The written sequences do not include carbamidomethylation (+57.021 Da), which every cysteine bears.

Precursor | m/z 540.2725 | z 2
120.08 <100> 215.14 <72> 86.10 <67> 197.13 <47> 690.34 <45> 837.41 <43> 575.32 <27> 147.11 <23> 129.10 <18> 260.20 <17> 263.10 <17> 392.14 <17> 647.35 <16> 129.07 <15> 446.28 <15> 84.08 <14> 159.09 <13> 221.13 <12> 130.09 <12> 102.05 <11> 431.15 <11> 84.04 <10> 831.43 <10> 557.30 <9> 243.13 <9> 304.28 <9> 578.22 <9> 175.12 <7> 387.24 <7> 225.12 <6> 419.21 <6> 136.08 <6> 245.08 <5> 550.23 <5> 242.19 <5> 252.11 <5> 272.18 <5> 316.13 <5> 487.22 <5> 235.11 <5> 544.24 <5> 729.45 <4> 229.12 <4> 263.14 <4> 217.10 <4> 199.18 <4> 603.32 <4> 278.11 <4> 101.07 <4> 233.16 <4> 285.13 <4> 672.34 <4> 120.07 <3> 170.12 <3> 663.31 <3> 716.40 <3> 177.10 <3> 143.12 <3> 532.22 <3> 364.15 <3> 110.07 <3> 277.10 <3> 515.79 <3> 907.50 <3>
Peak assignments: {"147.11": "y1", "260.20": "y2", "446.28": "y3", "575.32": "y4", "690.34": "y5", "837.41": "y6", "419.21": "y6^2", "243.13": "b2", "129.10": "y1-H2O", "130.09": "y1-NH3", "242.19": "y2-H2O", "557.30": "y4-H2O", "672.34": "y5-H2O", "225.12": "b2-H2O", "487.22": "b4-H2O", "102.05": "a1", "215.14": "a2", "235.11": "int(FD-CO)", "245.08": "int(DE)", "263.10": "int(FD)", "316.13": "int(EW)", "392.14": "int(FDE)", "431.15": "int(DEW)", "544.24": "int(DEWL)", "578.22": "int(FDEW)", "84.04": "Imm-E-H2O", "84.08": "Imm-K-NH3", "86.10": "Imm-L/I", "120.08": "Imm-F", "159.09": "Imm-W"}
Candidates:
  EIFDEWLK [99%]
Calculated mass: 1078.5335 Da | Explained intensity: 73% | Bonds covered: 6 of 7 | Protein match: MIF4G domain-containing protein (TGGT1_269180, S7WKZ1) | Protein's organism: Toxoplasma gondii

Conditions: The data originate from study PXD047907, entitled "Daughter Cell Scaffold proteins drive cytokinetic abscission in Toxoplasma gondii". Organism: Toxoplasma gondii GT1. The sample: material: tachyzoites. Proteins were proteolysed with trypsin. For these measurements the instrument was Q Exactive.